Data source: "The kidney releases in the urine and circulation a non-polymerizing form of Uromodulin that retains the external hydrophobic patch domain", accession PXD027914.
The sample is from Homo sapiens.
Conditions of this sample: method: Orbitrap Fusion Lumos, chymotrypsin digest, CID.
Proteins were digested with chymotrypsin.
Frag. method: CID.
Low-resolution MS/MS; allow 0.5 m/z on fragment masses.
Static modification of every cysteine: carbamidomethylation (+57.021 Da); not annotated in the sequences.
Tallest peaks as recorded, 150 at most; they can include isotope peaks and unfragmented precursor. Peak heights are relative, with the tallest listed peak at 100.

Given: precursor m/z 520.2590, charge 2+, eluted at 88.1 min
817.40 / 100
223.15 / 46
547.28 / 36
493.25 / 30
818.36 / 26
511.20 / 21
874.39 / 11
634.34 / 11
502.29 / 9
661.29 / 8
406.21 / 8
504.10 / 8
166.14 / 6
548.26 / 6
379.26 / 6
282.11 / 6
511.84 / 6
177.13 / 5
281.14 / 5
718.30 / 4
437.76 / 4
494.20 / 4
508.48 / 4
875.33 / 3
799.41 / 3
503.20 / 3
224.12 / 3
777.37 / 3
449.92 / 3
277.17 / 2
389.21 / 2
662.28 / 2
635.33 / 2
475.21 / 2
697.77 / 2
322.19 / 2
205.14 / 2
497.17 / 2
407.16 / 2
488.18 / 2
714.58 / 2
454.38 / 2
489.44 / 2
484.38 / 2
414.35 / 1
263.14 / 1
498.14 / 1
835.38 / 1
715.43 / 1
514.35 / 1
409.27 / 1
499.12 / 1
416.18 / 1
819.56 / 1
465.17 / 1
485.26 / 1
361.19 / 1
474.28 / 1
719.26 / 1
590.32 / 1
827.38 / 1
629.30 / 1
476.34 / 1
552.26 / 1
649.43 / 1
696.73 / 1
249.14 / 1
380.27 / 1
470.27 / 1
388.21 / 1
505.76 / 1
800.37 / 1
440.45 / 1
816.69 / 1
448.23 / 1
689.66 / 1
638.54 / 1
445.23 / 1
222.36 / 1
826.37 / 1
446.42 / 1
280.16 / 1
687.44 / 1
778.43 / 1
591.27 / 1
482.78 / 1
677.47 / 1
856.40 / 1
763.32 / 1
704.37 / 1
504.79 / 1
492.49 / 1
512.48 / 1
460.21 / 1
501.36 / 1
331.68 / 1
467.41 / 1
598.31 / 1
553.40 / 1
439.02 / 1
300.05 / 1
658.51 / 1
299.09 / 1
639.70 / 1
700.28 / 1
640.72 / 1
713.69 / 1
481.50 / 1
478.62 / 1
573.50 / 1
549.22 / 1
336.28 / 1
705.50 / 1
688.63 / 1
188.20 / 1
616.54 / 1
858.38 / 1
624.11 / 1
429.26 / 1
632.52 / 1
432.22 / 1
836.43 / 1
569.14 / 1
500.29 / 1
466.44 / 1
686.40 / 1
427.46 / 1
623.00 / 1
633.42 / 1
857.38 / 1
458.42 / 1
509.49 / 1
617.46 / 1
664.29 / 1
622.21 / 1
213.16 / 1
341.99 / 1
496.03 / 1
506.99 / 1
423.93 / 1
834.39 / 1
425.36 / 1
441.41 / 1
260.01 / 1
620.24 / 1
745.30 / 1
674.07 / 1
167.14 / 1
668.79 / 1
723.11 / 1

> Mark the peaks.
166.14 -> y_1 +F, 223.15 -> y_2 +G, 322.19 -> y_3 +V, 379.26 -> y_4 +G, 547.28 -> y_6 +PA, 634.34 -> y_7 +S, 277.17 -> b_2 +YL, 406.21 -> b_3 +E, 493.25 -> b_4 +S, 661.29 -> b_6 +PA, 718.30 -> b_7 +G, 817.40 -> b_8 +V, 874.39 -> b_9 +G, 205.14 -> y_2-18, 389.21 -> b_3-17, 475.21 -> b_4-18, 799.41 -> b_8-18, 511.20 -> precursor-18^2+, 380.27 -> y_4 iso1, 407.16 -> b_3 iso1, 494.20 -> b_4 iso1, 548.26 -> y_6 iso1, 635.33 -> y_7 iso1, 662.28 -> b_6 iso1, 719.26 -> b_7 iso1, 800.37 -> b_8-18 iso1, 818.36 -> b_8 iso1, 875.33 -> b_9 iso1

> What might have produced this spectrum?
YLESPAGVGF (0.99)